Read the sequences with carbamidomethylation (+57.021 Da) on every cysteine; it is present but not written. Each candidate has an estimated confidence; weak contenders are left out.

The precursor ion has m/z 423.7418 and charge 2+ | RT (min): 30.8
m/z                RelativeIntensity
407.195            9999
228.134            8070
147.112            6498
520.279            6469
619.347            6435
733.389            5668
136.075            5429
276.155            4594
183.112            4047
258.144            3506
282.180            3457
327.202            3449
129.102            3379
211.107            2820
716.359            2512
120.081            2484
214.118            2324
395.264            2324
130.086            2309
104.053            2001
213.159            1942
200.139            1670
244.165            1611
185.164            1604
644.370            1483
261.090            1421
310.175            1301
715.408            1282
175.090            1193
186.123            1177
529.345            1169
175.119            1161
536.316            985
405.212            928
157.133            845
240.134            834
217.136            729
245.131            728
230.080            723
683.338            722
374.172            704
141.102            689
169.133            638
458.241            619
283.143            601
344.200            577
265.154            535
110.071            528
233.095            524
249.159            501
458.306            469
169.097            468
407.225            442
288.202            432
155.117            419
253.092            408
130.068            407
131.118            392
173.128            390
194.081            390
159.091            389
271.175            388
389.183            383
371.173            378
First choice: LNVIMEK [very high]
Modifications: none | Precursor error: +1.1 ppm | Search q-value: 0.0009 | Residues the ladder does not order: none
Annotation: 104.05 [imm. M] | 129.10 [y1-H2O] | 130.09 [y1-NH3] | 147.11 [y1] | 185.16 [int. VI-CO] | 186.12 [int. NV-CO] | 200.14 [a2] | 211.11 [b2-NH3] | 213.16 [int. VI] | 214.12 [int. NV] | 217.14 [int. IM-CO] | 228.13 [b2] | 233.10 [int. ME-CO] | 245.13 [int. IM] | 258.14 [y2-H2O] | 261.09 [int. ME] | 276.16 [y2] | 310.18 [y5^2] | 327.20 [b3] | 344.20 [int. VIM] | 374.17 [int. IME] | 389.18 [y3-H2O] | 407.20 [y3] | 458.24 [int. NVIM] | 520.28 [y4] | 619.35 [y5] | 683.34 [b6-NH3] | 716.36 [y6-NH3] | 733.39 [y6]

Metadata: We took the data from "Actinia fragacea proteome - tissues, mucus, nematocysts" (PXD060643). This sample is of Actinia fragacea origin. Proteome survey of the sea anemone Actinia fragacea, comparing the venomous nematocyst extract with four tissues (acrorhagi, tentacles, mesenteric filaments, column) and mucus secretion. Nematocysts were isolated from pooled tentacles of specimen batches, and tissues and mucus were dissected from three specimens, to catalogue toxins, antimicrobial peptides and other bioactive proteins. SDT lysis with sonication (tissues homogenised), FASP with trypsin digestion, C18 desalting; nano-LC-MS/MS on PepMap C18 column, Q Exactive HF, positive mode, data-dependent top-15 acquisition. Recorded for this sample: material: nematocysts; extract: SDT buffer protein extract, trypsin digest. The peptides result from digestion with trypsin. Instrument used: Q Exactive HF.